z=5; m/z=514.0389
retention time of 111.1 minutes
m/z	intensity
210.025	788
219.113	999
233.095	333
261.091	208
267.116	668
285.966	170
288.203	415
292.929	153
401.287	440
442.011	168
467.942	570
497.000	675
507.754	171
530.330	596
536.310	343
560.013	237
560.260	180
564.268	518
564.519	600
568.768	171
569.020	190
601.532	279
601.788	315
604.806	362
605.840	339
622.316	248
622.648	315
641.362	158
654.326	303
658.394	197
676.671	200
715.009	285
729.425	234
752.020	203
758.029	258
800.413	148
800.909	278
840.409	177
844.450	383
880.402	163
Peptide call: YMEDYHQFHEDVKDAQELLR, 99%
Molecular formula: C113H164N30O37S; Precursor error: -0.5 ppm; Explained intensity: 38%; Bonds covered: 12 of 19; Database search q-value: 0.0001; Taxon: Homo sapiens; Neutral mass: 2565.158 Da
Labelled peaks:
  288.203 y2
  401.287 y3
  530.330 y4
  658.394 y5
  729.425 y6
  844.450 y7
  536.310 y9²⁺
  800.413 y13²⁺
  622.316 y15³⁺
  676.671 y16³⁺
  715.009 y17³⁺
  758.029 y18³⁺
  641.362 y5-NH3
  267.116 a2
  622.648 y15³⁺ M+1
  800.909 y13²⁺ M+1

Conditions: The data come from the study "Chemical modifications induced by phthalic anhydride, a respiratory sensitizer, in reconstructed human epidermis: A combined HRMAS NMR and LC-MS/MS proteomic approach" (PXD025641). Source organism: Homo sapiens. Sample conditions: material: reconstructed human epidermis. Enzyme used for proteolysis: trypsin. Source instrument: Q Exactive HF.